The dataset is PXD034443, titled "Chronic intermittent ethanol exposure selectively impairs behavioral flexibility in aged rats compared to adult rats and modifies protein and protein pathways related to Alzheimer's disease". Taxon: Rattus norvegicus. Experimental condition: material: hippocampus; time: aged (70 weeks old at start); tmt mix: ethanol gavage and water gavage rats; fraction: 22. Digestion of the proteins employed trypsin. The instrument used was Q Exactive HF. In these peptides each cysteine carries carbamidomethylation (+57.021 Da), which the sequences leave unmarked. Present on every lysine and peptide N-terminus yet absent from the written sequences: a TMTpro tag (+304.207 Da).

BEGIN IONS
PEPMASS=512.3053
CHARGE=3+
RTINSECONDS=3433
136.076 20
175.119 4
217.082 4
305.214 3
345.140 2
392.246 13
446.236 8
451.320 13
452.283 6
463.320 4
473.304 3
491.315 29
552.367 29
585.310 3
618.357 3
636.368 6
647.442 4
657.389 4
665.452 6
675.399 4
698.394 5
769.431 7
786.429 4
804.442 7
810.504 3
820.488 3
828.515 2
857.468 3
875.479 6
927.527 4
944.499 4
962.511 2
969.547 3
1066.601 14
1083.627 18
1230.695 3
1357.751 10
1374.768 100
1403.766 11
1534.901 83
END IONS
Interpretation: FPSLALRPSSR
Assignment confidence: 0.99
Modifications: only the fixed ones | Calculated monoisotopic mass: 1533.8952 Da | Mass error: -0.7 ppm | Explained intensity: 36% | Cleavages seen: 5 of 10 | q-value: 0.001 | Source protein: Phosphatidylinositol 4,5-bisphosphate 5-phosphatase A (Inpp5j, Q9JMC1) | Position in protein: 889-899 | Protein's organism: Rattus norvegicus
Identified fragments: 175.119 (y1 +R), 446.236 (y4 +PSS), 1083.627 (y10), 452.283 (b1 +F), 636.368 (b3 +PS), 820.488 (b5 +LA), 585.310 (y5-17), 698.394 (y6-17), 769.431 (y7-17), 969.547 (y9-17), 1066.601 (y10-17), 618.357 (b3-18), 1534.901 (precursor), 305.214 (whole tag)